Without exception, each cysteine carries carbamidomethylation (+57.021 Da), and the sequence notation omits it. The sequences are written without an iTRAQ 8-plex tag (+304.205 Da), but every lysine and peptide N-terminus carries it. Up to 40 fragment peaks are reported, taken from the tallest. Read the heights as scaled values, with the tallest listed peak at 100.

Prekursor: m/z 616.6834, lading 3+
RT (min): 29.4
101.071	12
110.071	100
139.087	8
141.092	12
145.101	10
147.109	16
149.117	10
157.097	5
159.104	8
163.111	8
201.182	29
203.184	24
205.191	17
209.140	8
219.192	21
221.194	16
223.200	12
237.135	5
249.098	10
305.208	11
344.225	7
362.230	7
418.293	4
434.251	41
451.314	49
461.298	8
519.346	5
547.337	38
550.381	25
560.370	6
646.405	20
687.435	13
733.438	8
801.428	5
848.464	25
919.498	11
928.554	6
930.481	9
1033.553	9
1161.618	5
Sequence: ELVSDANQHVK - confident
Mods: only the fixed ones
Elemental formula: C66[13C]14H134N22[15N]2O25
Calculated monoisotopic mass: 1847.0362 Da
Error: -4.3 ppm
Matched intensity: 59%
Protein's organism: Capra hircus
Precursor neutral mass: 1847.028 Da
Stretches of unproven order: none
Peak assignments:
m/z 451.314: y1
m/z 550.381: y2
m/z 687.435: y3
m/z 344.225: y3++
m/z 434.251: b1
m/z 547.337: b2
m/z 646.405: b3
m/z 733.438: b4
m/z 848.464: b5
m/z 919.498: b6
m/z 1033.553: b7
m/z 1161.618: b8
m/z 519.346: a2
m/z 209.140: int(HV-CO)
m/z 237.135: int(HV)
m/z 101.071: Imm-Q
m/z 110.071: Imm-H

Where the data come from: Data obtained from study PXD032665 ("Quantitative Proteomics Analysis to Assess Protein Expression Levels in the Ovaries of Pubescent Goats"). The sample derives from Capra hircus. Sample details: strain: Anhui white goat; material: ovary; itraq mix: prepubertal and pubertal ovaries. Protein digestion was performed with trypsin. Tandem mass spectra were obtained on Q Exactive HF.